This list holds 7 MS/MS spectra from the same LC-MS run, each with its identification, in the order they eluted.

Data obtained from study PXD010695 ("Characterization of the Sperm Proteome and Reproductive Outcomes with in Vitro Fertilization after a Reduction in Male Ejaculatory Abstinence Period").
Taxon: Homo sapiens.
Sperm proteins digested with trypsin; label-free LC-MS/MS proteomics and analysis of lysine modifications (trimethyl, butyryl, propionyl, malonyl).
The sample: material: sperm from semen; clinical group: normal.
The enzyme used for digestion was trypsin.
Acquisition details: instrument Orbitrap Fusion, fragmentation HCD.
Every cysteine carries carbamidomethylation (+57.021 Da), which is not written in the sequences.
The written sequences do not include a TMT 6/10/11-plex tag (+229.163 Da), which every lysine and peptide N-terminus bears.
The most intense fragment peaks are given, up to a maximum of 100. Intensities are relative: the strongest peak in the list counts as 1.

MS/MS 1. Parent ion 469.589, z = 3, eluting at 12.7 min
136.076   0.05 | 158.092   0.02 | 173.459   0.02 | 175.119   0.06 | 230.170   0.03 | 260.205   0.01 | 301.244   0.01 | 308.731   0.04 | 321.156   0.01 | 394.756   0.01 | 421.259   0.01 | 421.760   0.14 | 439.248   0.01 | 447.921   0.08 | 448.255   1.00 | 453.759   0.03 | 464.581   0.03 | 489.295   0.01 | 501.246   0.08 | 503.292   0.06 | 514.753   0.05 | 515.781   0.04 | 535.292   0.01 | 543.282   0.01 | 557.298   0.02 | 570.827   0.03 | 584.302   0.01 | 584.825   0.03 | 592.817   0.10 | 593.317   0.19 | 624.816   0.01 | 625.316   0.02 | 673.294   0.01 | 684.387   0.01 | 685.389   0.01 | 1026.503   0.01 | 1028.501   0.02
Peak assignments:
y1 +R	175.12
y3 +YY	501.25
y5 +GD	673.29
y6++ +K	515.78
b4++	453.76
b5++ +Y	535.29
y1-NH3	158.09
y2-NH3	321.16
precursor-CH4SO+++	448.26
imm(Y)	136.08
cleaved tag	230.17
Best match: M[Oxidation]KGDYYR, probability 90%
Mods: oxidation on M1
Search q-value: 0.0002

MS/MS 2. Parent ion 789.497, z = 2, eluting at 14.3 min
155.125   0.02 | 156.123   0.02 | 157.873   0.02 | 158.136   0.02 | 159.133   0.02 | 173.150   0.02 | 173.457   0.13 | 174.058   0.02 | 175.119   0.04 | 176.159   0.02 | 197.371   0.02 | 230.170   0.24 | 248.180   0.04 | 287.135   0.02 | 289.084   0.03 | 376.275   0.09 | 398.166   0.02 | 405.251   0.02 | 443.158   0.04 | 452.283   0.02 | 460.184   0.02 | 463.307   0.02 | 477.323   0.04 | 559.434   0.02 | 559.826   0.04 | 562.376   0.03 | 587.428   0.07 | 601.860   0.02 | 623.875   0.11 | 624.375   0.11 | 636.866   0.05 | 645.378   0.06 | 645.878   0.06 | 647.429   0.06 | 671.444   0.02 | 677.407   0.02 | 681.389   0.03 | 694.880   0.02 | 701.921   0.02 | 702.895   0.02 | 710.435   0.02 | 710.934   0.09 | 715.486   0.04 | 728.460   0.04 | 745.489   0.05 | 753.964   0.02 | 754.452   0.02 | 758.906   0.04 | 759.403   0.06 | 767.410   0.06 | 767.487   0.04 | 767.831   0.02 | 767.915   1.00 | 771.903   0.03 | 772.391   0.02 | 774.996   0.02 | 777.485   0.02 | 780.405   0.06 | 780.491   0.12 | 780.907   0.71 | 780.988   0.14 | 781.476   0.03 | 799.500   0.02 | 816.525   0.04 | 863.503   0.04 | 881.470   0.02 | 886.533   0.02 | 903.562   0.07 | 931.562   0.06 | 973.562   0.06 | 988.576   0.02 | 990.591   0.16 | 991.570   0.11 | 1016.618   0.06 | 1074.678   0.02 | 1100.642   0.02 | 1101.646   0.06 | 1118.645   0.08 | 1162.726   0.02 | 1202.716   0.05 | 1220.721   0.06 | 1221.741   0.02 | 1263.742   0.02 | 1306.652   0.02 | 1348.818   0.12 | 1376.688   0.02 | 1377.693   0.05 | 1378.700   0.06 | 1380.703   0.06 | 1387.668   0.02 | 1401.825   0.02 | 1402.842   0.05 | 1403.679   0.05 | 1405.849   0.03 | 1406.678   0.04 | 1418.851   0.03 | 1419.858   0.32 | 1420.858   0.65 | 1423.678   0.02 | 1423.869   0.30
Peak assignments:
y1 +K	376.28
y2 +T	477.32
y4 +GL	647.43
y6 +SE	863.50
y7 +Q	991.57
b1 +K	587.43
b2 +Q	715.49
b4 +SE	931.56
b5 +G	988.58
b7 +LT	1202.72
b7++	601.86
a1	559.43
a4	903.56
precursor-H2O++	780.49
precursor-NH3++	780.99
cleaved tag	230.17
Best match: KQSEGLTK, probability 90%
Mods: only the fixed ones
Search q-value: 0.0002
From protein: B-cell receptor-associated protein 31 (BCAP31, P51572)

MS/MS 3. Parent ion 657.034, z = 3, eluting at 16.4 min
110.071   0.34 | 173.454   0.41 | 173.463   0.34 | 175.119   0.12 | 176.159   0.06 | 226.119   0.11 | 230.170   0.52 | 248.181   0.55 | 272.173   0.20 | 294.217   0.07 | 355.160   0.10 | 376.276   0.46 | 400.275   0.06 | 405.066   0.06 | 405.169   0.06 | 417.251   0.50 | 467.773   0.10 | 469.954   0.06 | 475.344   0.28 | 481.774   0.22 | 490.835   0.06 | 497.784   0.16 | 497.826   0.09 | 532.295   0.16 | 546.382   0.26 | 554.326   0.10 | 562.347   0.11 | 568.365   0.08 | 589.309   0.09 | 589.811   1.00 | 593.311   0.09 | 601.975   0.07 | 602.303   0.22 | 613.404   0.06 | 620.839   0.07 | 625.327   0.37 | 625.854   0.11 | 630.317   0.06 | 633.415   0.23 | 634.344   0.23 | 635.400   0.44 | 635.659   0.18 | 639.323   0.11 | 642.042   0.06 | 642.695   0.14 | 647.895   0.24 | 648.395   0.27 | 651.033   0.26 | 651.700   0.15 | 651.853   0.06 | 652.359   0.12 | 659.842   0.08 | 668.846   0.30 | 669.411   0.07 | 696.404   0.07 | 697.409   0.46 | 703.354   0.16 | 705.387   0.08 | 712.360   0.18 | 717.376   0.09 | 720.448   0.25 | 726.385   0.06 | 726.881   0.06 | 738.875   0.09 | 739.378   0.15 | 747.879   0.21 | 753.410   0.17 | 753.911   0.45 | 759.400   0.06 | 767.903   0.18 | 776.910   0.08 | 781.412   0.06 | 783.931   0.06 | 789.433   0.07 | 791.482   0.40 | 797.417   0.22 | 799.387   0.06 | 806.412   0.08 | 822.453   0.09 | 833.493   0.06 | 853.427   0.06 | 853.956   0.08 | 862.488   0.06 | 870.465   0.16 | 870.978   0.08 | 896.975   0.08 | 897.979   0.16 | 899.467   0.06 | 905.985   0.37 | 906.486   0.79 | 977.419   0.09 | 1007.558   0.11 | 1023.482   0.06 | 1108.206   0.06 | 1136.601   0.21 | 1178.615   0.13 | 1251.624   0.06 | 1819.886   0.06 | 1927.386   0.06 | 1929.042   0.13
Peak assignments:
y1 +K	376.28
y2 +V	475.34
y3 +A	546.38
y4 +S	633.42
y5 +S	720.45
y6 +A	791.48
y8 +TD	1007.56
y9 +E	1136.60
y10 +D	1251.62
b1++ +K	294.22
b3 +MD	833.49
b3++	417.25
b4++ +E	481.77
b5++ +T	532.30
b6 +D	1178.62
b6++	589.81
b7++ +A	625.33
b8++ +S	668.85
b9++ +S	712.36
b10++ +A	747.88
b11++ +V	797.42
b8-H2O++	659.84
b9-H2O++	703.35
b10-H2O++	738.88
precursor-H2O+++	651.03
cleaved tag	230.17
b10-H2O++ 13C	739.38
Best match: KMDETDASSAVK, probability 99%
Mods: only the fixed ones
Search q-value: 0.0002
From protein: TAR DNA-binding protein 43 (TARDBP, Q13148)

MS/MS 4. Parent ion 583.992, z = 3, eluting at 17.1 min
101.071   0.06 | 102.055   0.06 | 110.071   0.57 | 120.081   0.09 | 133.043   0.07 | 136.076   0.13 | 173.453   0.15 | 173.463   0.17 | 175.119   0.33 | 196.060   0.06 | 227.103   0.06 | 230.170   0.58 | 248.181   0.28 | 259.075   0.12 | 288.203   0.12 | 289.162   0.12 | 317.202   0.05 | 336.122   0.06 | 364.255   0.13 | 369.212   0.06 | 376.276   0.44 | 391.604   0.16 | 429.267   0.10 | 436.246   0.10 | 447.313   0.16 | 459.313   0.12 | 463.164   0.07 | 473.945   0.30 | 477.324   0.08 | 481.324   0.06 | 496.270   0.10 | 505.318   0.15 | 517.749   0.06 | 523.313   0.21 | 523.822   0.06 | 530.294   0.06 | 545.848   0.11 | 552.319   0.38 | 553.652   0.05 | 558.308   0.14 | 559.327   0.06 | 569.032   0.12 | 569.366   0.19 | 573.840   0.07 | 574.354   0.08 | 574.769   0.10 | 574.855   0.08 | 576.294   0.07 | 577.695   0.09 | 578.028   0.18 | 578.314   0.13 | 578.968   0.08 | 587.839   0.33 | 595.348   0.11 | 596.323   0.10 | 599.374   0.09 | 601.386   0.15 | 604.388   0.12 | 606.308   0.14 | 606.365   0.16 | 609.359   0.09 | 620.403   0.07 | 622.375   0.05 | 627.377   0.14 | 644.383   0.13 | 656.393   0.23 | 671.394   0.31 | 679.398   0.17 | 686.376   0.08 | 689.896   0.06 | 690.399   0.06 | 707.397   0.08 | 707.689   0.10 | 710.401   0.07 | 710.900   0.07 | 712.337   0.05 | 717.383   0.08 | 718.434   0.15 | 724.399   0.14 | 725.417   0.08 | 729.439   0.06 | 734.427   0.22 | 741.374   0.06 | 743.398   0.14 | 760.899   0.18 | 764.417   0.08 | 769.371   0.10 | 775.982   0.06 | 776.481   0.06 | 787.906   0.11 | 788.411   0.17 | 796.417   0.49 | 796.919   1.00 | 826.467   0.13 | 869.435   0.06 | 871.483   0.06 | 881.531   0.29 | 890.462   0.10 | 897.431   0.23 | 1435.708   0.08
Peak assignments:
y1 +R	175.12
y4 +LCQ	576.29
y7++ +KEE	596.32
y9++ +LE	717.38
b1 +S	317.20
b3 +LE	559.33
b5++ +KE	523.31
b6++ +E	587.84
b7++ +L	644.38
b8++ +C	724.40
b9++ +Q	788.41
precursor-NH3+++	578.31
imm(Q)	101.07
imm(E)	102.06
imm(C(cam))	133.04
cleaved tag	230.17
Best match: SLEKEELCQR, probability 90%
Mods: only the fixed ones
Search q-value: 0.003
From protein: Intersectin-2 (ITSN2, Q9NZM3)

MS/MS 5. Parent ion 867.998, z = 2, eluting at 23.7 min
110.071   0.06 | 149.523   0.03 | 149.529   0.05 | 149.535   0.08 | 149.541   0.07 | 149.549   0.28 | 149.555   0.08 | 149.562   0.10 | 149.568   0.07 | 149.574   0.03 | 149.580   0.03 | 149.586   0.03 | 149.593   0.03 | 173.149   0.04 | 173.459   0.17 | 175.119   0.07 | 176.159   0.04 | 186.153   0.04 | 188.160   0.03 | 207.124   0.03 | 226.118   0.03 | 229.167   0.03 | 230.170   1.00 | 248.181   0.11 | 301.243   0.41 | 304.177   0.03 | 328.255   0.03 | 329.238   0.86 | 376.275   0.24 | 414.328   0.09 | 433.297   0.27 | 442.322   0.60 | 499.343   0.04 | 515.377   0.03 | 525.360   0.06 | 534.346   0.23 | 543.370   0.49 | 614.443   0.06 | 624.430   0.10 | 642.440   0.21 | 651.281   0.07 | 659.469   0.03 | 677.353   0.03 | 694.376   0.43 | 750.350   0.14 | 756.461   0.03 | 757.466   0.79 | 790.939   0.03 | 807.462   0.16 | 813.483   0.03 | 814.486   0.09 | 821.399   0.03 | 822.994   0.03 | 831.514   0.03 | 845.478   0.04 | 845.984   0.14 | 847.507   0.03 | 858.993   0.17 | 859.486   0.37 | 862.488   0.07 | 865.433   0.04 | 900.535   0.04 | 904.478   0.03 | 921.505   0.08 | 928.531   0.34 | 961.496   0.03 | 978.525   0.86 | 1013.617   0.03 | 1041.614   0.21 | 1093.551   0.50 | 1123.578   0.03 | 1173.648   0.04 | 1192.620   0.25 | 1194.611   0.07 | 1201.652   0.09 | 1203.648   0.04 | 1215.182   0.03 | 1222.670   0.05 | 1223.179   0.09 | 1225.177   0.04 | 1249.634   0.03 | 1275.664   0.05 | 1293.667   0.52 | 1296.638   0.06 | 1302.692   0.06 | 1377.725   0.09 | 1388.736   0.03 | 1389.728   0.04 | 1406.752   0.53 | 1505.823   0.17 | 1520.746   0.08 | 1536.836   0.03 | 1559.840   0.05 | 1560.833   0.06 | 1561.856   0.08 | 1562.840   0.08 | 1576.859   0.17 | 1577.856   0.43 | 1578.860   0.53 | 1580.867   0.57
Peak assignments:
y1 +K	376.28
y2 +G	433.30
y3 +T	534.35
y4 +C	694.38
y5 +I	807.46
y6 +N	921.51
y7 +G	978.53
y8 +D	1093.55
y9 +V	1192.62
y10 +T	1293.67
y11 +I	1406.75
b1 +V	329.24
b2 +I	442.32
b3 +T	543.37
b4 +V	642.44
b5 +D	757.47
b6 +G	814.49
b7 +N	928.53
b8 +I	1041.61
b9 +C	1201.65
b10 +T	1302.69
y4-NH3	677.35
y6-NH3	904.48
y7-NH3	961.50
y10-H2O	1275.66
y11-H2O	1388.74
y11-NH3	1389.73
b3-H2O	525.36
b4-H2O	624.43
a1	301.24
a2	414.33
a3	515.38
a4	614.44
a7	900.54
a8	1013.62
a9	1173.65
precursor-H2O++	858.99
precursor-NH3++	859.49
cleaved tag	230.17
Best match: VITVDGNICTGK, probability 99%
Mods: only the fixed ones
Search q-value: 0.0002
From protein: NADH dehydrogenase [ubiquinone] 1 alpha subcomplex subunit 10, mitochondrial (NDUFA10, O95299)

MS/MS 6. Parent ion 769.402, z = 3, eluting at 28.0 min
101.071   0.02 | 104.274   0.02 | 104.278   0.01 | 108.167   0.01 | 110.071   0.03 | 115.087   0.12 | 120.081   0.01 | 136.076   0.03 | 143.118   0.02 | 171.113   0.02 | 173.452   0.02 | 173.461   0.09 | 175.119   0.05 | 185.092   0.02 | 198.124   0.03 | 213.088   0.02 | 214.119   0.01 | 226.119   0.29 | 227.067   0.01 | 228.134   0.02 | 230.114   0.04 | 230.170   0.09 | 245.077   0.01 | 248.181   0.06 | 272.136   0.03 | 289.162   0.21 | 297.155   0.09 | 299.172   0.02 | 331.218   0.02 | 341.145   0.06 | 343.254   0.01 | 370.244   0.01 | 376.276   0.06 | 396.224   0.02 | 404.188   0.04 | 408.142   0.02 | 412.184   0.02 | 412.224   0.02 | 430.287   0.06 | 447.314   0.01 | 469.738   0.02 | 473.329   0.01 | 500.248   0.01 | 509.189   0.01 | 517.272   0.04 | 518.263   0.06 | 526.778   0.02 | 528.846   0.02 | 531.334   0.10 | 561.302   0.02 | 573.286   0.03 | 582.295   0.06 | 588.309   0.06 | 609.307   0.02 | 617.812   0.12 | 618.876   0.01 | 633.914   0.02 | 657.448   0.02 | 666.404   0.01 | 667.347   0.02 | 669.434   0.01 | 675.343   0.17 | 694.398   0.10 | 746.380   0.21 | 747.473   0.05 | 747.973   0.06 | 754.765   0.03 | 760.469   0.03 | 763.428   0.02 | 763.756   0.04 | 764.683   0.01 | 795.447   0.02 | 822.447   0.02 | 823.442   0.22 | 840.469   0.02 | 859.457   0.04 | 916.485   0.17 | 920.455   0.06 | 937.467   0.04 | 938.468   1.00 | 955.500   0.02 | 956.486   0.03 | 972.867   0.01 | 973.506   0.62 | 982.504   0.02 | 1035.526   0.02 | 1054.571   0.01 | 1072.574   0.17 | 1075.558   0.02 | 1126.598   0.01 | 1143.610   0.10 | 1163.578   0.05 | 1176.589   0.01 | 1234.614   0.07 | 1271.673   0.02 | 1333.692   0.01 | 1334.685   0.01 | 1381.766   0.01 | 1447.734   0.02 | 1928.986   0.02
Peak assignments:
y1 +R	175.12
y2 +N	289.16
y3 +D	404.19
y4 +L	517.27
y5 +A	588.31
y6 +S	675.34
y7 +A	746.38
y8 +L	859.46
y9 +G	916.49
y10 +G	973.51
y11 +V	1072.57
y12 +A	1143.61
y13 +Q	1271.67
b1 +T	331.22
b2 +V	430.29
b3 +T	531.33
b4 +Y	694.40
b5 +E	823.44
b6 +D	938.47
b7 +P	1035.53
b8 +Q	1163.58
b9 +A	1234.61
b10 +V	1333.69
b12 +GG	1447.73
y2-NH3	272.14
y4-NH3	500.25
y10-H2O	955.50
y10-NH3	956.49
y11-H2O	1054.57
b6-H2O	920.46
a4	666.40
a5	795.45
internal AV-CO	143.12
internal AV	171.11
internal DP-CO	185.09
internal PQ-CO	198.12
internal DP	213.09
internal VGG	214.12
internal PQ	226.12
internal ED-H2O	227.07
internal AVG	228.13
internal ASA	230.11
internal ED	245.08
internal PQA	297.16
internal QAV	299.17
internal DPQ	341.15
internal PQAV	396.22
internal YED	408.14
internal DPQA	412.18
internal TYED	509.19
imm(Q)	101.07
imm(Y)	136.08
cleaved tag	230.17
b10 13C	1334.69
Best match: TVTYEDPQAVGGLASALDNR, probability 99%
Mods: only the fixed ones
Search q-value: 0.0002
From protein: TOM1-like protein 2 (TOM1L2, Q6ZVM7)

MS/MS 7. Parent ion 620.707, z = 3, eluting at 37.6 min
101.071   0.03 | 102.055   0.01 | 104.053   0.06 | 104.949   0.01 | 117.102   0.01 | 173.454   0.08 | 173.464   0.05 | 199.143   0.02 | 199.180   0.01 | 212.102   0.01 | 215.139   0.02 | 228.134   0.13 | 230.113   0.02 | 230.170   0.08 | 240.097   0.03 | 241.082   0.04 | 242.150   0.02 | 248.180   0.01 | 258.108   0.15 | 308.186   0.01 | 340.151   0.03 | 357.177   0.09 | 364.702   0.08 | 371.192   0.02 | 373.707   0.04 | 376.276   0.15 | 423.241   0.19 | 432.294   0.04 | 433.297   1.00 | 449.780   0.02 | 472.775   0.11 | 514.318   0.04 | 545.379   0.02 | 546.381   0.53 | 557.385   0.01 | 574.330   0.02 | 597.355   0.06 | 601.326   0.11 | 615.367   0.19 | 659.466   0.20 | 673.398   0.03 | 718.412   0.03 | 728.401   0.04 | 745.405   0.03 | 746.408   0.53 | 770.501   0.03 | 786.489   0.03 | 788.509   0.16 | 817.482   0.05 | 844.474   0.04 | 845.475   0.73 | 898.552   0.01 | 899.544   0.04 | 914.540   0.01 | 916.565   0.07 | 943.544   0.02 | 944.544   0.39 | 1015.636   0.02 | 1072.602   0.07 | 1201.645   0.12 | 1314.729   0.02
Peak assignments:
y1 +K	376.28
y2 +G	433.30
y3 +L	546.38
y4 +L	659.47
y5 +E	788.51
y6 +Q	916.57
y7 +V	1015.64
b3 +NGL	514.32
b4 +T	615.37
b5 +M	746.41
b6 +V	845.48
b7 +V	944.54
b8 +Q	1072.60
b9 +E	1201.65
b10 +L	1314.73
y5-H2O	770.50
y6-H2O	898.55
y6-NH3	899.54
y6-H2O++	449.78
b4-H2O	597.36
b5-H2O	728.40
a5	718.41
a6	817.48
internal VV	199.14
internal LT	215.14
internal VQ	228.13
internal QE-CO	230.11
internal QE-H2O	240.10
internal QE	258.11
internal VQE	357.18
internal QEL	371.19
imm(Q)	101.07
imm(E)	102.06
imm(M)	104.05
cleaved tag	230.17
Best match: NGLTMVVQELLGK, probability 99%
Mods: only the fixed ones
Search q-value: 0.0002
From protein: Serine/threonine-protein phosphatase 6 regulatory ankyrin repeat subunit A (ANKRD28, O15084)